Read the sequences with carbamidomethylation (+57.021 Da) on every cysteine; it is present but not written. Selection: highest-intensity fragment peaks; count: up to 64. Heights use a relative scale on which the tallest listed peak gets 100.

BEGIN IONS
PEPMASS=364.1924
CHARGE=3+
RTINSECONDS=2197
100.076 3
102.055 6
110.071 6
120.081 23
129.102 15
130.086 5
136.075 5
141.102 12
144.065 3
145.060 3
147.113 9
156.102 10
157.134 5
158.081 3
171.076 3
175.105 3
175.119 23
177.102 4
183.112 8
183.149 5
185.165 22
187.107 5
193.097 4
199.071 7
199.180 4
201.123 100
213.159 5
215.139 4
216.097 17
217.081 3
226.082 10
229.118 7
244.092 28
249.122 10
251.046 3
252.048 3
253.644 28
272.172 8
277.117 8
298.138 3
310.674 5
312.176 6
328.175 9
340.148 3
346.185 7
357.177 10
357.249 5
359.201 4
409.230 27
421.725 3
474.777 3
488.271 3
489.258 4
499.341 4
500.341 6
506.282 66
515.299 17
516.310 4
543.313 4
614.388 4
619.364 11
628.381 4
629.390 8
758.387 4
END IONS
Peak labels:
imm. E 102.06
imm. H 110.07
y1 175.12
a2 201.12
int. NE-CO 216.10
int. NE-H2O 226.08
b2 229.12
int. NE 244.09
y4++ 253.64
y2 312.18
int. INE 357.18
y3 409.23
y8++ 488.27
y4-NH3 489.26
y4 506.28
y5 619.36
Possible identities:
#1 DINELPPHR - 99%
Formula: C47H75N15O15
Error: -1.2 ppm
Bond coverage: 7 of 8
Measured neutral mass: 1089.555 Da

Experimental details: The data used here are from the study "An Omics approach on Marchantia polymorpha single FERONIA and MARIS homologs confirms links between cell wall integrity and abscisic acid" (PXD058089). The sample material stems from Marchantia polymorpha. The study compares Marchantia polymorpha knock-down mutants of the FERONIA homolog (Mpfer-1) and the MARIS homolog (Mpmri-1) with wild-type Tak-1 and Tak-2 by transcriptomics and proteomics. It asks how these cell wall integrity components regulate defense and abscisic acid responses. Recorded for this sample: run type: fraction series; material: thallus with rhizoids; pooled conditions: Tak-1, Tak-2, Mpfer-1, Mpmri-1; extract: strong cation exchange fractionation; fraction: SCX fraction 6. The proteins were cleaved with trypsin. Note that the data were acquired on Q Exactive Plus with HCD fragmentation.